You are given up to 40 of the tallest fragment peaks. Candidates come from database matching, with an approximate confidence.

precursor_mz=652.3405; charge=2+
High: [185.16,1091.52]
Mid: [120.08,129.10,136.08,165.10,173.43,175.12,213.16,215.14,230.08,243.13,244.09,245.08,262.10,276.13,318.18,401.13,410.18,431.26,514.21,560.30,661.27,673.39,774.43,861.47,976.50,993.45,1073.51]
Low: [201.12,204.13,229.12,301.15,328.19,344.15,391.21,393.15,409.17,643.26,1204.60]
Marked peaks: 204.13 = y2; 318.18 = y3; 431.26 = y4; 560.30 = y5; 673.39 = y6; 774.43 = y7; 861.47 = y8; 976.50 = y9; 1091.52 = y10; 1204.60 = y11; 213.16 = b2; 328.19 = b3; 129.10 = y1-H2O; 301.15 = y3-NH3; 1073.51 = y10-H2O; 185.16 = a2; 201.12 = int. ID-CO; 215.14 = int. TL; 229.12 = int. ID; 243.13 = int. LE; 344.15 = int. IDD
Best match: VIDDSTLEINGK (confidence 99%)
Share of listed intensity explained: 66%
Bonds covered: 10 of 11
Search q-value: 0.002
Precursor neutral mass: 1302.666 Da
Specificity: one end was not made by the enzyme

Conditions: Proteolytic enzyme: trypsin. Note that the data were acquired on Orbitrap Fusion with HCD fragmentation.